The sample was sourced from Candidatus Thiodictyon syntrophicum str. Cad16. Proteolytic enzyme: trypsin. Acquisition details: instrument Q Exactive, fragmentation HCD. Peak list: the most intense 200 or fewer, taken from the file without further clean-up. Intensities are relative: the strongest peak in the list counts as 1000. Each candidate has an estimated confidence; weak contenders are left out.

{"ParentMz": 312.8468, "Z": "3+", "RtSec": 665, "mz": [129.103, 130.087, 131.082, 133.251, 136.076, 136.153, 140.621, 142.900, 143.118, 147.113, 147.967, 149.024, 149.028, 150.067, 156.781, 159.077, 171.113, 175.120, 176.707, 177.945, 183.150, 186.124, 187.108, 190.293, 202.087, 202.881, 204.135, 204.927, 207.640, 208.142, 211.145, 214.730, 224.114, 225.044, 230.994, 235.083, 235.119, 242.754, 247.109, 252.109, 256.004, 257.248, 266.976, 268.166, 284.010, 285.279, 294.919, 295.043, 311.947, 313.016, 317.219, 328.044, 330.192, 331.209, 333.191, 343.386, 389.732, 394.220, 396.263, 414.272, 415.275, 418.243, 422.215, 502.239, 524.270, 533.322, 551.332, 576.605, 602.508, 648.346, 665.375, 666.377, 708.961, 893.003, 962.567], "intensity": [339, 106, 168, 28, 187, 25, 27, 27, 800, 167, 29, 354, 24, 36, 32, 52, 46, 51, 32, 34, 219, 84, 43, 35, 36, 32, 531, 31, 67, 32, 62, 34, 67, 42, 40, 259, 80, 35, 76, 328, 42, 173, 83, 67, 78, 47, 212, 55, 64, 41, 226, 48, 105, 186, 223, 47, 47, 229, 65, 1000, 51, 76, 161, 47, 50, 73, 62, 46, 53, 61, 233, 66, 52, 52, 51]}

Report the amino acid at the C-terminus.
K, that is, lysine.

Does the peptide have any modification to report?
No, there is none to report.

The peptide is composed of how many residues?
The peptide has 9 residues.

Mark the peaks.
  129.103 y1-18
  130.087 y1-17
  131.082 a2
  147.113 y1
  159.077 b2
  186.124 y2-18
  187.108 y2-17
  204.135 y2
  207.640 y4^2+
  208.142 y4^2+ isotope
  268.166 int(PLG)
  317.219 y3
  333.191 y6^2+
  389.732 y7^2+
  396.263 y4-18
  414.272 y4
  415.275 y4 isotope
  418.243 y8^2+
  422.215 int(GINH)
  551.332 y5
  648.346 y6-17
  665.375 y6
  666.377 y6 isotope

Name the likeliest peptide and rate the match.
TGINHPLGK [0.99]

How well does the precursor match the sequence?
Referenced to the computed m/z of 312.8469, the error is -0.3 ppm.